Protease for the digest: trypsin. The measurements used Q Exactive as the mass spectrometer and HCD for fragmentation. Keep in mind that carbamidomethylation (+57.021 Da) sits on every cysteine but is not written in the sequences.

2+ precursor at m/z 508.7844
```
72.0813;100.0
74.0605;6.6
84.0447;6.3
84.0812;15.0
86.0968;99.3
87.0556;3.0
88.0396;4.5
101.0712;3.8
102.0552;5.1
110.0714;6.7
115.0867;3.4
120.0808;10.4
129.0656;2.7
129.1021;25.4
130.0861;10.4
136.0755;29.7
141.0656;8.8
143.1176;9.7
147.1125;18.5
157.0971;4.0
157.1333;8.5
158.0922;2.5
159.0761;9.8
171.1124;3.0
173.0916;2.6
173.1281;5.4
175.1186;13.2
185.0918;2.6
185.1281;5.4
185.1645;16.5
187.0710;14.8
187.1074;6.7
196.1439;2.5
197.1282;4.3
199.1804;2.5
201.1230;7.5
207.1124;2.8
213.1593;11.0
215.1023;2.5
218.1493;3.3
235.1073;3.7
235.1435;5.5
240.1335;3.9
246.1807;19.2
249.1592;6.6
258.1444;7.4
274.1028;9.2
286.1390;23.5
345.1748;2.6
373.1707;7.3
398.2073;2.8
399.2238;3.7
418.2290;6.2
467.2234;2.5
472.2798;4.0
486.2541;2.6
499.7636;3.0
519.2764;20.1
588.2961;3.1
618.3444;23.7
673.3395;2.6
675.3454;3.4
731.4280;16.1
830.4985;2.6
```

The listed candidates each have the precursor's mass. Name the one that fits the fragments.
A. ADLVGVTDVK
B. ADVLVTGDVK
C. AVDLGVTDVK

Selected: B, ADVLVTGDVK. Matching b and y ions: 6 for A, 10 for B and 7 for C.

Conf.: 99%
Assignments: 72.0813 Imm-V; 74.0605 Imm-T; 84.0812 Imm-K-NH3; 86.0968 Imm-L/I; 88.0396 Imm-D; 129.1021 y1-H2O; 130.0861 y1-NH3; 147.1125 y1; 159.0761 a2; 173.1281 int VT-CO; 185.1645 int VL-CO; 187.0710 b2; 187.1074 int DV-CO; 201.1230 int VT; 213.1593 int VL; 215.1023 int DV; 246.1807 y2; 258.1444 a3; 274.1028 int TGD; 286.1390 b3; 373.1707 int VTGD; 399.2238 b4; 418.2290 y4; 519.2764 y5; 618.3444 y6; 731.4280 y7; 830.4985 y8